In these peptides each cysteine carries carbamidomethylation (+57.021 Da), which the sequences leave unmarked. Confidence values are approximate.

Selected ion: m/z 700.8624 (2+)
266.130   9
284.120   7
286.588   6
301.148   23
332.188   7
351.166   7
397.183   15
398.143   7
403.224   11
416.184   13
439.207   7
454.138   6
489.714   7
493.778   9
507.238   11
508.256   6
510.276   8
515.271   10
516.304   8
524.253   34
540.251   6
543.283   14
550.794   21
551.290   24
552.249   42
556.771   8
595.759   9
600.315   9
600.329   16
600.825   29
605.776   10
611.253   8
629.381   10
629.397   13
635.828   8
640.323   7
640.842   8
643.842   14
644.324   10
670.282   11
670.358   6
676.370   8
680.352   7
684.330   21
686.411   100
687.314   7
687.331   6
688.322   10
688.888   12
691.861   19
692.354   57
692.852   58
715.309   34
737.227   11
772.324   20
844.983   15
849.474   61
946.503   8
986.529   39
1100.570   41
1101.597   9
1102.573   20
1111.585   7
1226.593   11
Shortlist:
1) NSVNHYGLLIDR (0.99)
Modifications: none | Calculated monoisotopic mass: 1399.7208 Da | Precursor error: -7.5 ppm | Observed mass: 1399.710 Da | Order not shown by the fragments: none
Ion assignments:
m/z 686.411: y6+
m/z 849.474: y7+
m/z 692.852: p-NH3++ iso1
m/z 692.354: p-NH3++
m/z 552.249: b5+
m/z 1100.570: y9+
m/z 986.529: y8+
m/z 524.253: a5+
m/z 715.309: b6+
m/z 301.148: b3+
m/z 550.794: y9++
m/z 772.324: b7+
m/z 691.861: p-H2O++
m/z 600.329: y10++
m/z 397.183: b4-H2O+
m/z 643.842: y11++
m/z 629.397: y5+
m/z 403.224: y3+
m/z 1226.593: b11+
m/z 493.778: y8++
m/z 516.304: y4+
m/z 687.314: a6+
m/z 284.120: b3-NH3+
m/z 1111.585: b10+

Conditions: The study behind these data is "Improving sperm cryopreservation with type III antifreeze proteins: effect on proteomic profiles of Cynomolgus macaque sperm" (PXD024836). Sample conditions: organism: Macaca fascicularis; material: sperm. Cleavage enzyme: trypsin. MS/MS acquired on timsTOF Pro.